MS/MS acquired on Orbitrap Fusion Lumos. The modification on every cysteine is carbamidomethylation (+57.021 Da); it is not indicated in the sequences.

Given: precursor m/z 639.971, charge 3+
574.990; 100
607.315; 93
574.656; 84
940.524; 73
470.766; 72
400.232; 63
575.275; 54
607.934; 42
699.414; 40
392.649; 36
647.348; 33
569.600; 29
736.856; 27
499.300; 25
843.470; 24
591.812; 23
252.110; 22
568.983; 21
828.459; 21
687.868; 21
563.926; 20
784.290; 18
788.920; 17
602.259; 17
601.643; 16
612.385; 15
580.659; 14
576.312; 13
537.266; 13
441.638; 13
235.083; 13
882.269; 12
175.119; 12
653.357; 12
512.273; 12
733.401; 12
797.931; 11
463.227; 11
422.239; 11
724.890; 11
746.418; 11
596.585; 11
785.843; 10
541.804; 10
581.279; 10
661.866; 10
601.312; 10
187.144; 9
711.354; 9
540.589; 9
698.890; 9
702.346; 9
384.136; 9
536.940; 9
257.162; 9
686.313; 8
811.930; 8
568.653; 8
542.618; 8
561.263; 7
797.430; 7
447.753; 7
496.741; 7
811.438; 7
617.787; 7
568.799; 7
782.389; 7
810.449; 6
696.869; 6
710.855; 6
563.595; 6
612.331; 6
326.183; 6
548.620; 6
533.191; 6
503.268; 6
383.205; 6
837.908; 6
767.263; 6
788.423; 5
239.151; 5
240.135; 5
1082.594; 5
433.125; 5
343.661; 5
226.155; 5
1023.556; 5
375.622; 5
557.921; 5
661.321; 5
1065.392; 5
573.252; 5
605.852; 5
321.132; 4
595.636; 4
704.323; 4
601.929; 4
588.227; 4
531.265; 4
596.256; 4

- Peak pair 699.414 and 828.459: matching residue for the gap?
  The spacing comes out at 129.045. That corresponds to glutamate (E), residue mass 129.043.

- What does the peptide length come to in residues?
  Its length is 15 residues.

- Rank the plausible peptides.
    KQS(ph)WKGS(ph)KESLVPQR (prob. 0.99)

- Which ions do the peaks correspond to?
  [(175.119, "y1"), (400.232, "y3"), (499.300, "y4"), (612.385, "y5"), (699.414, "y6"), (828.459, "y7"), (257.162, "b2"), (383.205, "y3-NH3"), (810.449, "y7-H2O"), (811.438, "y7-NH3"), (1082.594, "y10-H3PO4"), (541.804, "y10-H3PO4++"), (605.852, "y11-H3PO4++"), (698.890, "y12-H3PO4++"), (782.389, "y13-H3PO4++"), (239.151, "b2-H2O"), (240.135, "b2-NH3"), (326.183, "b3-H3PO4"), (496.741, "b8-H3PO4++"), (561.263, "b9-H3PO4++"), (661.321, "b11-H3PO4++"), (710.855, "b12-H3PO4++"), (607.315, "precursor-H3PO4+++"), (711.354, "b12-H3PO4++ iso1")]

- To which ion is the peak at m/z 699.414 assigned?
  It is y6 at m/z 699.414: the last 6 residues (SLVPQR), charge 1+.

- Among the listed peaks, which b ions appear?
  b2.

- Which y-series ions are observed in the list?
  y1, y3, y4, y5, y6 and y7.